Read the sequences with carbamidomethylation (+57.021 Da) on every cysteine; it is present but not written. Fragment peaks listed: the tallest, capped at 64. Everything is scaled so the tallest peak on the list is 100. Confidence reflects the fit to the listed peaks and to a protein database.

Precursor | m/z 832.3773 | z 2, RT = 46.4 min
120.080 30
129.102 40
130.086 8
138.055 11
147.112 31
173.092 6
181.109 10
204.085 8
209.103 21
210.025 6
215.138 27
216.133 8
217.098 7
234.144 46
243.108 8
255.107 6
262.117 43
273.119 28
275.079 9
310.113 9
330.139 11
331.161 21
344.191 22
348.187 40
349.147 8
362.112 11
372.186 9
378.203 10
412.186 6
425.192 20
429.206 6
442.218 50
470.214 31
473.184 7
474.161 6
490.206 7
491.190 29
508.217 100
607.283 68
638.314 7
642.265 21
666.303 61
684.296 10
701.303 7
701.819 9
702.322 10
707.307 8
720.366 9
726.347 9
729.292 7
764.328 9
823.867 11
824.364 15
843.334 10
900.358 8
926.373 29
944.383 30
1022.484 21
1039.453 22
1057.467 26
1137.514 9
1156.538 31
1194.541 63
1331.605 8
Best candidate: FNAHGDSNTIVCNSK
P(correct): 0.99
Modifications: only the fixed ones
Formula: C68H106N22O25S
Monoisotopic mass: 1662.7420 Da
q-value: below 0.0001
From protein: Galectin (lgals2b, A0AB32TSX7)
Protein positions: 52-66
Precursor neutral mass: 1662.740 Da
Peak assignments: F immonium (120.08), y1-H2O (129.10), y1-NH3 (130.09), y1 (147.11), AH-CO internal (181.11), AH internal (209.10), TI internal (215.14), y2-H2O (216.13), y2 (234.14), b2 (262.12), CN internal (275.08), HGD internal (310.11), y3-NH3 (331.16), y3 (348.19), CNS internal (362.11), a4 (442.22), b4 (470.21), y4-H2O (490.21), y4-NH3 (491.19), y4 (508.22), y5 (607.28), b6 (642.27), y12^2+ (666.30), a7 (701.30), y13^2+ (701.82), y13^2+ 13C (702.32), y6 (720.37), b7 (729.29), parent-NH3^2+ (823.87), parent-NH3^2+ 13C (824.36), b8 (843.33), b9-H2O (926.37), b9 (944.38), y9 (1022.48), b10-H2O (1039.45), b10 (1057.47), y10 (1137.51), b11 (1156.54), y11 (1194.54), y12 (1331.61)

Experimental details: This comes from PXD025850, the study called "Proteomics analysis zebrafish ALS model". The sample was obtained from Danio rerio. Experimental condition: material: whole larvae; time: 6 days post fertilization. Enzyme used for proteolysis: trypsin. Analysis was carried out on Q Exactive.